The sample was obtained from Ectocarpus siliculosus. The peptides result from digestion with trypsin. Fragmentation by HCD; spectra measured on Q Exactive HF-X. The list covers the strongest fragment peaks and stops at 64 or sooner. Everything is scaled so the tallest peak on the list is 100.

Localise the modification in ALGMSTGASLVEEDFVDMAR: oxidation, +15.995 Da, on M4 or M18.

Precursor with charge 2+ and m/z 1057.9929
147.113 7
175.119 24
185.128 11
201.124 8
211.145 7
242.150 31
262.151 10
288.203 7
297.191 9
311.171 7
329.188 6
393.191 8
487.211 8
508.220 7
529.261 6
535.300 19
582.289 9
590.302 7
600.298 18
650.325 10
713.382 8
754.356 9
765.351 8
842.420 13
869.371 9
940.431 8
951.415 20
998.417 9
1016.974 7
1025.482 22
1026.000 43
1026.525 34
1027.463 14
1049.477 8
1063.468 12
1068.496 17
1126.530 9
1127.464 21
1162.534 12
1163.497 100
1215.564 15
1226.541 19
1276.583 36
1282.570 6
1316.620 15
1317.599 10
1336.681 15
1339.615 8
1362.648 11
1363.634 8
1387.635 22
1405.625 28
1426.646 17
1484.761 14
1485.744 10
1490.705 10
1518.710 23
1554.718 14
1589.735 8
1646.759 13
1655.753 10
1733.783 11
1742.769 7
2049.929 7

The modification sits at M18, so the peptide is ALGMSTGASLVEEDFVDM[+15.9949]AR. With the modification on M18 there is a fit to y9 at 1127.464, y10 at 1226.541 and y12 at 1426.646; with it on M4 there is not.

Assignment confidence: secure
Peaks accounted for:
- y1, 175.119
- b2, 185.128
- b3, 242.150
- y3, 393.191
- y4, 508.220
- y6, 754.356
- y7, 869.371
- y8, 998.417
- p-NH3^2+, 1049.477
- y9-CH4SO, 1063.468
- y9, 1127.464
- y10-CH4SO, 1162.534
- y10, 1226.541
- y11, 1339.615
- y12-CH4SO, 1362.648
- y12, 1426.646
- y14-CH4SO, 1490.705
- y14, 1554.718
- b16-H2O, 1589.735
- y15, 1655.753
- y16, 1742.769